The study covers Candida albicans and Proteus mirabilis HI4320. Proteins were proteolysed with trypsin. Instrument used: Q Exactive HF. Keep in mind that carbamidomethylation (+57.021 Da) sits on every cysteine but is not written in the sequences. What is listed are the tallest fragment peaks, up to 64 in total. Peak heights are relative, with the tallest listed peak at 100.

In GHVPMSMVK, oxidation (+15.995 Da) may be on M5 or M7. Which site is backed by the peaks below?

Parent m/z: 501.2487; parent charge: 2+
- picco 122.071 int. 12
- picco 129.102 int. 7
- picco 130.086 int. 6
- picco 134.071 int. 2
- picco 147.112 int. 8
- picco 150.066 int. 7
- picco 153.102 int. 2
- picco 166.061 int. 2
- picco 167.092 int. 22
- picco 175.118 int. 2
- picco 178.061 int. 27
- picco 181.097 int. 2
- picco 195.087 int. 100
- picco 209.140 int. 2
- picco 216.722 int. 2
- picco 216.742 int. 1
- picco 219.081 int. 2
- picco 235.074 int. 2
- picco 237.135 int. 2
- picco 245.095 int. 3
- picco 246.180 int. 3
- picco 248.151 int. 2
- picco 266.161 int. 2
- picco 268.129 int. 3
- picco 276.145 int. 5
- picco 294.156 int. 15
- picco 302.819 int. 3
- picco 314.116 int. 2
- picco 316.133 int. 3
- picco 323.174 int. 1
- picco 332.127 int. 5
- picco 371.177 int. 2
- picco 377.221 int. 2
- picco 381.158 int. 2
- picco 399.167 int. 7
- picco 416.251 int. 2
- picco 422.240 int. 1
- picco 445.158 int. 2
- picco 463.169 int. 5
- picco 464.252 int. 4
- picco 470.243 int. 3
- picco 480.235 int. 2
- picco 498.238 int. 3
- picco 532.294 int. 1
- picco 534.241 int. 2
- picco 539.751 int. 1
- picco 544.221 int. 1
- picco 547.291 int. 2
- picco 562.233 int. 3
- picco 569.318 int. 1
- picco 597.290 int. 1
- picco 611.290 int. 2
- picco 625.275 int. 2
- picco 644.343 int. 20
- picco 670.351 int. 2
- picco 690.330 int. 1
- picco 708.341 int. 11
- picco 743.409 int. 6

The ion evidence from y(3) at 377.221, y(4) at 464.252 and b(6) at 625.275 matches a modified M5 and not a modification on M7. It sits on M5: GHVPM[Oxidation]SMVK.

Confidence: confident
Fragment assignments: y(1)-H2O 129.102, y(1)-NH3 130.086, y(1) 147.112, a(2) 167.092, b(2) 195.087, int(HV-CO) 209.140, int(SM) 219.081, int(M[Oxidation]S) 235.074, int(HV) 237.135, int(PM[Oxidation]) 245.095, y(2) 246.180, a(3) 266.161, b(3)-H2O 276.145, b(3) 294.156, int(PM[Oxidation]S-H2O) 314.116, int(PM[Oxidation]S) 332.127, y(3) 377.221, int(PM[Oxidation]SM) 463.169, y(4) 464.252, y(5)-CH4SO 547.291, int(PM[Oxidation]SMV) 562.233, y(5) 611.290, b(6) 625.275, y(6)-CH4SO 644.343, y(6)-H2O 690.330, y(6) 708.341, y(7)-CH4SO 743.409